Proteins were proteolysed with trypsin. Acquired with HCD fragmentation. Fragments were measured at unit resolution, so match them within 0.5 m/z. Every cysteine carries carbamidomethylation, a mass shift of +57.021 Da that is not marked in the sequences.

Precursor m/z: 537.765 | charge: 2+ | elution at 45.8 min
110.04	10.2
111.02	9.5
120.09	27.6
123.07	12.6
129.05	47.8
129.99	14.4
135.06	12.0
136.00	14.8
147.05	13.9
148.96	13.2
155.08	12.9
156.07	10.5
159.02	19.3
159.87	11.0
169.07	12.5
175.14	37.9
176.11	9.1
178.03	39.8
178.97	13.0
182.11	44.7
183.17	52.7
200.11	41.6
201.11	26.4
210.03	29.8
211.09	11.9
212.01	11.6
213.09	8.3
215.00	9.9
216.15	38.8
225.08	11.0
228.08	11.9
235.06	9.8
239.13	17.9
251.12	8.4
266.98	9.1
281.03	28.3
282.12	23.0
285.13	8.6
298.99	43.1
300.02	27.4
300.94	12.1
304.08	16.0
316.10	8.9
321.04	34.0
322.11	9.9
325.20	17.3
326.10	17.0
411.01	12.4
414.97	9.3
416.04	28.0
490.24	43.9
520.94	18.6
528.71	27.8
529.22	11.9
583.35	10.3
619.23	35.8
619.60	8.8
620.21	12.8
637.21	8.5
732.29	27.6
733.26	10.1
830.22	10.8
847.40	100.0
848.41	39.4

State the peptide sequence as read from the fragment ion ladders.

The precursor ion (m/z 537.765, charge 2+) has a neutral mass of 1073.515 Da.

y-ion series, C-terminus onward, starting at 19.018 (water plus a proton):
y1 175.14: +156.12 = R
y2 304.08: +128.94 = E
y3 490.24: +186.16 = W
y4 619.23: +128.99 = E
y5 732.29: +113.06 = L/I
y6 847.40: +115.11 = D
What remains between the final y ion and the whole peptide (MH+)? 227.12 = a gap (could be A + R, or K/Q + V, or L/I + N, in either order)

These singly charged ions give only part of the sequence: [227.12 Da]DLEWER. Read L as L or I.

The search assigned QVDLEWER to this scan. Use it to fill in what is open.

QV weighs 227.127, for the gap of 227.12.
Calculated mass 1073.514 Da; observed 1073.515 Da.

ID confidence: 99%
Explained peaks: 175.14 (y1); 304.08 (y2); 490.24 (y3); 619.23 (y4); 732.29 (y5); 847.40 (y6); 228.08 (b2); 210.03 (b2-H2O); 325.20 (b3-H2O); 200.11 (a2); 528.71 (prec-H2O²⁺); 159.02 (imm. W); 733.26 (y5 13C); 848.41 (y6 13C)